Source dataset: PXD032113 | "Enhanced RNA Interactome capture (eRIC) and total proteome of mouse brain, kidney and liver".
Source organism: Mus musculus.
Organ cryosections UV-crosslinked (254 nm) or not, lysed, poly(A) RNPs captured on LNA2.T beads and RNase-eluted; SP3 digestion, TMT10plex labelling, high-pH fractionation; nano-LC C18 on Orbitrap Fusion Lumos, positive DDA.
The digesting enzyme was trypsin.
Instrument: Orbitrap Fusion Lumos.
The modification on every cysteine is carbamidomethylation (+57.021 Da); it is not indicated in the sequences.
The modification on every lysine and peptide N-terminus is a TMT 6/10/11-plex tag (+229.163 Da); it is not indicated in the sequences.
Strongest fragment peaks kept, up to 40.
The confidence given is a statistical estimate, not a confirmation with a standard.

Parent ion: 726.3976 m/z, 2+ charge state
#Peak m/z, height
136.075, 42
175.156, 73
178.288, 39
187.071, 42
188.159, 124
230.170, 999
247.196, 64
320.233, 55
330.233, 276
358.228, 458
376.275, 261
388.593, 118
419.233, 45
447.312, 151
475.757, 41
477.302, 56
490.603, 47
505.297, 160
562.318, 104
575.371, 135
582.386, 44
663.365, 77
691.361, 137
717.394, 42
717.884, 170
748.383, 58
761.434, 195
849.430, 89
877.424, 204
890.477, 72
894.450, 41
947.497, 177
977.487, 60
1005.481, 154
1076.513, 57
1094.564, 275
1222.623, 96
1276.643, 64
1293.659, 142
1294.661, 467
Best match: QFGEGEQAK (secure, 99%)
Molecular formula: C58[13C]8H104N14[15N]2O20
Explained intensity: 75%
Bonds covered: 8 of 8
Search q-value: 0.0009
Source protein: Vigilin (Hdlbp, Q8VDJ3)
Residues: 94-102
Peak annotations: {"376.28": "y1", "447.31": "y2", "575.37": "y3", "761.43": "y5", "890.48": "y6", "947.50": "y7", "1094.56": "y8", "358.23": "b1", "505.30": "b2", "562.32": "b3", "691.36": "b4", "748.38": "b5", "877.42": "b6", "1005.48": "b7", "1076.51": "b8", "330.23": "a1", "477.30": "a2", "663.37": "a4", "849.43": "a6", "977.49": "a7", "717.39": "parent-H2O^2+", "717.88": "parent-NH3^2+", "187.07": "int(GE)", "230.17": "cleaved tag"}